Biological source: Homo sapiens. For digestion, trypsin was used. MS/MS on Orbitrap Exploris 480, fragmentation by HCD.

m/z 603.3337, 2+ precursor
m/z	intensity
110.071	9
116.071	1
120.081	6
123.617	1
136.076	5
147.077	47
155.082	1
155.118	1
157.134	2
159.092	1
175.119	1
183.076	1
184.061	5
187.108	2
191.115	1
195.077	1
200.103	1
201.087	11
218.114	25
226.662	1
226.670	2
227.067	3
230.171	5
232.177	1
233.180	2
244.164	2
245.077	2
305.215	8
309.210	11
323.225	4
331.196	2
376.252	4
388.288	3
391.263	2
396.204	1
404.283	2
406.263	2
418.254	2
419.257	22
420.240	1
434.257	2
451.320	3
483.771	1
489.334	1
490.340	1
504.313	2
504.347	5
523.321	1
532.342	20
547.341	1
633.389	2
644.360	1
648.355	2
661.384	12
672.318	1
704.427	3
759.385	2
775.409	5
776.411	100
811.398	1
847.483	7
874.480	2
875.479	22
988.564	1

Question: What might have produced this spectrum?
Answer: [TMTpro]-NIEDVIAQ
Posterior probability: 99%

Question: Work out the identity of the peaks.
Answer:
- y1, 147.077
- y2-H2O, 200.103
- y2-NH3, 201.087
- y2, 218.114
- ED-H2O internal, 227.067
- ED internal, 245.077
- intact tag, 305.215
- y3, 331.196
- a1, 391.263
- b1, 419.257
- a2, 504.347
- b2, 532.342
- a3, 633.389
- b3-NH3, 644.360
- b3, 661.384
- b4-NH3, 759.385
- b4, 776.411
- a5, 847.483
- b5, 875.479
- b6, 988.564

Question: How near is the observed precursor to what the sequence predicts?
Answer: The calculated value is m/z 603.3385, and the resulting error is -7.9 ppm.